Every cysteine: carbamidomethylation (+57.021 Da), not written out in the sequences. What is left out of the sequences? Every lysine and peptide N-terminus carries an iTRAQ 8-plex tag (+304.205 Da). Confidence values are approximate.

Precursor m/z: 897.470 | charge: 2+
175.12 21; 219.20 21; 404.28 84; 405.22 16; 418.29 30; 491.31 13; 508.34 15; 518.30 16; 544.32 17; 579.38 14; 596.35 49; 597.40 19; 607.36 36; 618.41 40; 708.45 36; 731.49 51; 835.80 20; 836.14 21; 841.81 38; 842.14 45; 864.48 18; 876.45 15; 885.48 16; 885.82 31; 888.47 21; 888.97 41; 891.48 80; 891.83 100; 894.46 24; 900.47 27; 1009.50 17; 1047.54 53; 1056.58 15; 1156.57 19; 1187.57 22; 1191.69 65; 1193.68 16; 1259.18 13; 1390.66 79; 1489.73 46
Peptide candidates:
* VSFFDATDIFATR (very high)
Modifications: only the fixed ones; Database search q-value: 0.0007; Species: Phaeodactylum tricornutum; Observed mass: 1792.925 Da; Residues the ladder does not order: A6-D8, I9-T12
Identified fragments: {"175.12": "y1", "404.28": "b1", "491.31": "b2", "607.36": "y5", "876.45": "y8-H2O", "888.47": "p-H2O^2", "888.97": "p-NH3^2", "894.46": "y8", "900.47": "b5", "1009.50": "y9", "1156.57": "y10", "1187.57": "b8", "1390.66": "y12"}

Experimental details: The specimen is from Phaeodactylum tricornutum. Sample details: material: cells. The digestion used trypsin. Which instrument? LTQ Orbitrap Velos.